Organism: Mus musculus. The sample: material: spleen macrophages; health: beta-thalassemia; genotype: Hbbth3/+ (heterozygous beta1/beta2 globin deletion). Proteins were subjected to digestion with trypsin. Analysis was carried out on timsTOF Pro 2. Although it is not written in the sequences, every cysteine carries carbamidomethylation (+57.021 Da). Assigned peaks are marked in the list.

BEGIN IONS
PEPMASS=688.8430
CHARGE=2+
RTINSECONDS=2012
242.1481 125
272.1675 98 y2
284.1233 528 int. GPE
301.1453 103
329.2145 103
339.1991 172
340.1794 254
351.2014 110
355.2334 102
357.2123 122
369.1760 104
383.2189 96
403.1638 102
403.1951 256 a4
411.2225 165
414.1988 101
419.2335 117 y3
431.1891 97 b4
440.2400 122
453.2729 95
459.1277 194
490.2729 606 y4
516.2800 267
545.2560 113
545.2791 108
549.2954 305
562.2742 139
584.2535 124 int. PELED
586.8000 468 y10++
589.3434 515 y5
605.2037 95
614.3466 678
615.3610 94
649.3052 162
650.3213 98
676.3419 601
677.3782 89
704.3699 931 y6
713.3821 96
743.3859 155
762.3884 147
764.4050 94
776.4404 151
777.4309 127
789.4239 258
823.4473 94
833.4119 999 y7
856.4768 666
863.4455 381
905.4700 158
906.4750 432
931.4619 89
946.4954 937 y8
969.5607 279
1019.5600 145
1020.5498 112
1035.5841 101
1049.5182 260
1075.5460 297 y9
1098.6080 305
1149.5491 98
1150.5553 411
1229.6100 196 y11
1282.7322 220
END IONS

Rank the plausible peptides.
FGPELEDVAFPR [confident]

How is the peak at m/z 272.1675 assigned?
m/z 272.1675 is labelled y2, which refers to the last 2 residues (PR), charge 1+.

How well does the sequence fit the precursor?
The calculated m/z is 688.8459, so the error is -4.2 ppm.

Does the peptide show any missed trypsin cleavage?
None present.